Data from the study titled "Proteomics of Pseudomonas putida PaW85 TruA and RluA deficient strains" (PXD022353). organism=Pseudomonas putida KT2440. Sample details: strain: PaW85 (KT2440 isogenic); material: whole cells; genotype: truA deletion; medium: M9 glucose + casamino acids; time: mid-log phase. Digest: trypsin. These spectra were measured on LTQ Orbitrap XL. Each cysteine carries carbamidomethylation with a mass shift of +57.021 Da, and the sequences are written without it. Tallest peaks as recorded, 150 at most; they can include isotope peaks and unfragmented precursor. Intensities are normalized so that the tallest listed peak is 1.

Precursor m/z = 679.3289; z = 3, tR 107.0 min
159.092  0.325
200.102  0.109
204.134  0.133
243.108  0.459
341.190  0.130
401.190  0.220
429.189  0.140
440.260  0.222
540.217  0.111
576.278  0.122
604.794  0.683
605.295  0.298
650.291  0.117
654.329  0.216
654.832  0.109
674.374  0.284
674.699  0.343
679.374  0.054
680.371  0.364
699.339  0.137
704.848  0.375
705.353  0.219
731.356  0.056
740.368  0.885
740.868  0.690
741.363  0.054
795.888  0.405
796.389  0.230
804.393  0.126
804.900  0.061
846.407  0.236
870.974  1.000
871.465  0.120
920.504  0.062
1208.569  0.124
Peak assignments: 204.134 (y2); 341.190 (y3); 440.260 (y4); 699.339 (y7); 846.407 (y8); 576.278 (y11^2+); 1208.569 (y12); 604.794 (y12^2+); 654.329 (y13^2+); 704.848 (y14^2+); 740.368 (y15^2+); 804.393 (y16^2+); 243.108 (b3); 429.189 (b4); 731.356 (y15-H2O^2+); 795.888 (y16-NH3^2+); 540.217 (b5-NH3); 401.190 (a4); 200.102 (int. QA); 159.092 (immonium W); 605.295 (y12^2+ iso1); 654.832 (y13^2+ iso1); 705.353 (y14^2+ iso1); 740.868 (y15^2+ iso1); 741.363 (y15^2+ iso2); 796.389 (y16-NH3^2+ iso1); 804.900 (y16^2+ iso1)
Top candidate: AGNWQATVGPAHFGSDVHGK
Match confidence: high
Modifications: none; Elemental formula: C90H130N28O27; Calculated mass: 2034.9660 Da; Precursor error: -0.6 ppm; Explained intensity: 75%; Bond coverage: 12 of 19; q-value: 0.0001; Source protein: 2-ketoaldonate reductase / hydroxypyruvate/glyoxylate reductase (ghrB, Q88NF1); Species: Pseudomonas putida; Precursor neutral mass: 2034.965 Da